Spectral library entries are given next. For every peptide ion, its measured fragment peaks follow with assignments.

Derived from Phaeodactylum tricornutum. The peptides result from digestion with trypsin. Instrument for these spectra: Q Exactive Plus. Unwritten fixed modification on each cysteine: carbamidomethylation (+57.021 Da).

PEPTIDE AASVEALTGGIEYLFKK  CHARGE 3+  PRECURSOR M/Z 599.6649
(129.102,50) <y1-H2O>, (130.086,12) <y1-NH3>, (136.075,30) <Y immonium>, (141.102,12), (143.081,66) <b2>, (143.117,21) <internal GI-CO>, (145.097,12), (147.112,26) <y1>, (155.081,7), (157.133,22) <internal AL-CO>,
(159.077,11) <internal AS>, (159.091,8), (159.112,100) <internal SV-CO>, (171.112,10) <internal GI>, (173.092,25) <internal EA-CO>, (173.128,18), (175.119,15), (183.076,12) <internal EA-H2O>, (185.092,11), (185.127,14) <internal AL>,
(187.107,48) <internal SV>, (187.143,17) <internal LT-CO>, (197.128,20) <internal LT-H2O>, (201.086,38) <internal EA>, (201.123,22) <internal VE-CO>, (212.102,41) <b3-H2O>, (215.138,21) <internal LT>, (229.117,20) <internal VE>, (230.112,34) <b3>, (240.134,11),
(244.129,9), (268.164,7), (275.206,24) <y2>, (276.169,20) <internal FK>, (283.174,13), (298.139,7) <internal SVE-H2O>, (300.154,19) <internal VEA>, (301.185,11) <a4>, (311.170,13) <b4-H2O>, (314.171,11) <internal EAL>,
(316.149,25) <internal SVE>, (329.180,9) <b4>, (369.174,13), (387.185,23) <internal ASVE>, (397.208,11), (406.197,7) <internal IEY>, (422.275,31) <y3>, (440.212,7) <b5-H2O>, (511.249,10) <b6-H2O>, (527.796,13) <y9++>,
(535.358,18) <y4>, (578.323,31) <y10++>, (634.864,13) <y11++>, (670.379,9) <y12++>, (698.424,25) <y5>, (725.898,11) <y13-H2O++>, (734.904,16) <y13++>, (745.440,7), (827.463,40) <y6>, (997.569,25) <y8>,
(1054.591,69) <y9>, (1155.637,85) <y10>, (1268.719,17) <y11>, (1339.759,9) <y12>
Estimated confidence: 99%

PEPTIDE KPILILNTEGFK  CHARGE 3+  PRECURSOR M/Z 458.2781
(102.055,7) <E immonium>, (110.071,7), (120.081,47) <F immonium>, (129.102,55) <y1-H2O>, (130.086,22) <y1-NH3>, (136.075,24), (143.118,34), (147.112,38) <y1>, (159.091,14), (175.119,24),
(177.102,6), (183.112,7), (183.149,22) <internal PI-CO>, (187.071,5) <internal EG>, (197.128,5), (197.164,5), (198.087,5) <internal NT-H2O>, (199.180,14) <internal IL-CO>, (201.123,11), (209.127,5) <b2-NH3>,
(211.144,27) <internal PI>, (216.098,10) <internal NT>, (226.154,21) <b2>, (227.176,11) <internal IL>, (228.133,7) <internal LN>, (229.117,8), (231.096,6) <internal TE>, (242.186,11), (258.144,5), (288.117,7) <internal TEG>,
(294.181,15) <y2>, (321.228,21) <b3-H2O>, (324.227,36) <internal PIL>, (339.238,47) <b3>, (351.202,50) <y3>, (384.150,5), (385.136,5), (402.161,5) <internal NTEG>, (407.303,5), (409.318,5),
(434.310,8) <b4-H2O>, (435.295,6) <b4-NH3>, (437.312,12) <internal PILI>, (452.322,98) <b4>, (462.238,10) <y4-H2O>, (480.245,20) <y4>, (537.410,13) <a5>, (547.395,5) <b5-H2O>, (563.279,5) <y5-H2O>, (565.406,100) <b5>,
(575.352,5), (581.291,30) <y5>, (645.357,11), (677.323,17) <y6-H2O>, (678.308,27) <y6-NH3>, (678.485,13) <b6>, (686.365,6), (688.446,6), (695.334,44) <y6>, (744.426,5),
(790.408,5) <y7-H2O>, (791.391,12) <y7-NH3>, (801.394,7), (808.418,10) <y7>
Estimated confidence: 99%